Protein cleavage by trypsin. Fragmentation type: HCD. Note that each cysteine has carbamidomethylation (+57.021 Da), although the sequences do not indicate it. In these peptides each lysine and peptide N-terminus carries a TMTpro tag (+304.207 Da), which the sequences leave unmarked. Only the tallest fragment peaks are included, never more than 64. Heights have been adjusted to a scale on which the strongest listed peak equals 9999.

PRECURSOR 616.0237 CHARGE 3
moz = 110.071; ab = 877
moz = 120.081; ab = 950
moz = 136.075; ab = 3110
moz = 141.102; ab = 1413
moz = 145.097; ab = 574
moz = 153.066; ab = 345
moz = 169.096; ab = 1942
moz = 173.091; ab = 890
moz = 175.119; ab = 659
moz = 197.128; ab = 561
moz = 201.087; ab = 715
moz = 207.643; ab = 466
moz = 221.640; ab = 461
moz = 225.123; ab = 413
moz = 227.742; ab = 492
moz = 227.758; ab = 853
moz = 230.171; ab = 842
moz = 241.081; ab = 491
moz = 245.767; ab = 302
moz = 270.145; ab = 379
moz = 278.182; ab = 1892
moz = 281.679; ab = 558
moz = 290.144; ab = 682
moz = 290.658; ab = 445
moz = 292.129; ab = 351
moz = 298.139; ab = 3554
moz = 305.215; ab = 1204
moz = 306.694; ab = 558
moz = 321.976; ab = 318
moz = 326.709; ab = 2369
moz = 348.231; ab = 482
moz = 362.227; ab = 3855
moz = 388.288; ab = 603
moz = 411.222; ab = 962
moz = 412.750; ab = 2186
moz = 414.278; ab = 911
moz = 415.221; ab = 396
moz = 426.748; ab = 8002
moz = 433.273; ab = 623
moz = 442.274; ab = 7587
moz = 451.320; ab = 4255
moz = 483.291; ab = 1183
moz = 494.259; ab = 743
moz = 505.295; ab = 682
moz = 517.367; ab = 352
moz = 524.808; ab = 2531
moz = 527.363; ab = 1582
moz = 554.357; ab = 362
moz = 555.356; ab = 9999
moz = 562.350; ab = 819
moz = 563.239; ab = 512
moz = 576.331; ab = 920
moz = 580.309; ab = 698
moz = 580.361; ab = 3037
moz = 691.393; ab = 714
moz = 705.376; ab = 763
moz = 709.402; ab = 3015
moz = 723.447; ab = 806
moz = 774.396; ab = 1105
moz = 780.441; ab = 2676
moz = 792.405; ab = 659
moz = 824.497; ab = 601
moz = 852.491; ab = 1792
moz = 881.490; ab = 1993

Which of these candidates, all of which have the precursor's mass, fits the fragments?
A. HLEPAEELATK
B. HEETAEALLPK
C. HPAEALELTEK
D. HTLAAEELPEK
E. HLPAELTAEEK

Option E.

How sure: firm, 99%
Explained peaks:
451.320: y1
580.361: y2
709.402: y3
780.441: y4
881.490: y5
442.274: b1
221.640: b1 2+
555.356: b2
278.182: b2 2+
326.709: b3 2+
723.447: b4
362.227: b4 2+
852.491: b5
426.748: b5 2+
483.291: b6 2+
562.350: y2-H2O
281.679: y2-H2O 2+
691.393: y3-H2O
524.808: b7-H2O 2+
414.278: a1
527.363: a2
824.497: a5
141.102: internal-PA-CO
145.097: internal-TA-CO
169.096: internal-PA
173.091: internal-TA
201.087: internal-AE
298.139: internal-PAE
411.222: internal-LPAE
415.221: internal-AELT
110.071: H immonium
305.215: whole tag